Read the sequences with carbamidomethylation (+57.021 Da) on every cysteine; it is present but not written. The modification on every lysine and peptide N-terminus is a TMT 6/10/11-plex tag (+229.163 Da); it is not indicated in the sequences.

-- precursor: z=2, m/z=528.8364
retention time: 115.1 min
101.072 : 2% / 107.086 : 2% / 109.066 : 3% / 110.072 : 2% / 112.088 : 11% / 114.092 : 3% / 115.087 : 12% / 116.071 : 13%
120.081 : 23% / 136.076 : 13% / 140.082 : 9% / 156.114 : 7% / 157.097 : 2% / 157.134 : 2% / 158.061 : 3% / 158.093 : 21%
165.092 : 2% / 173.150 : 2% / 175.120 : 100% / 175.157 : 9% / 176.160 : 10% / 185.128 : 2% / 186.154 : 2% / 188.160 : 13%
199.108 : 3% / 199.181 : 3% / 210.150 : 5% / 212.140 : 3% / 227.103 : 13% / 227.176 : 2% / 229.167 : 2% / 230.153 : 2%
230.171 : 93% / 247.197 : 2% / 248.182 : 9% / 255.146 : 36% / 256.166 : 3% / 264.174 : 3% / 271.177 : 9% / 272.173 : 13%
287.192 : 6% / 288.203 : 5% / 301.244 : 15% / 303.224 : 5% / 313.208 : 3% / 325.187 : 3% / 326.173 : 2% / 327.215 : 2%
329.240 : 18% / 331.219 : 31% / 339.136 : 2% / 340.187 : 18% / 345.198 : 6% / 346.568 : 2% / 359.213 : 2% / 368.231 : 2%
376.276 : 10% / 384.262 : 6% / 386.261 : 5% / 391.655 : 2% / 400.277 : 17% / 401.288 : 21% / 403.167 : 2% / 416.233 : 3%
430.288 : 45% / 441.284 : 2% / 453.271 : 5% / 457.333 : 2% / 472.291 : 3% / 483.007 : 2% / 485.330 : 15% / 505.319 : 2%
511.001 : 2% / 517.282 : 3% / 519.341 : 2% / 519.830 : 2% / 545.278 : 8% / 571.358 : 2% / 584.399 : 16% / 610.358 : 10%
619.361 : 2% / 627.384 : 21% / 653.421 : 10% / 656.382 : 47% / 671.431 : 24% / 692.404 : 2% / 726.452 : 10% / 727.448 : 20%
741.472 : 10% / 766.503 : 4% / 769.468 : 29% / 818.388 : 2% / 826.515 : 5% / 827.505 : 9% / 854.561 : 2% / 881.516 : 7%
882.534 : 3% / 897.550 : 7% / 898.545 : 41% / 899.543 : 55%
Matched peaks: 175.120 = y1 +R, 288.203 = y2 +I, 401.288 = y3 +L, 627.384 = y5 +PE, 726.452 = y6 +V, 331.219 = b1 +T, 430.288 = b2 +V, 656.382 = b4 +PE, 769.468 = b5 +L, 158.093 = y1-NH3, 271.177 = y2-NH3, 384.262 = y3-NH3, 610.358 = y5-NH3, 303.224 = a1, 741.472 = a5, 519.830 = precursor-H2O++, 326.173 = int. VPE, 340.187 = int. PEL, 453.271 = int. PELI, 112.088 = immonium R-NH3, 230.171 = whole tag
Interpretation: TVPELIR (0.85) / something else (0.15)
Mods: only the fixed ones | Chemical formula: C45[13C]4H86N11[15N]O13 | Monoisotopic mass: 1055.6542 Da | Error: +3.8 ppm | Share of listed intensity explained: 46% | Bond coverage: 5 of 6 | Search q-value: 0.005 | Precursor neutral mass: 1055.658 Da | Stretches of unproven order: P3-E4

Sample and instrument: The protease used was trypsin. Instrument: Q Exactive HF.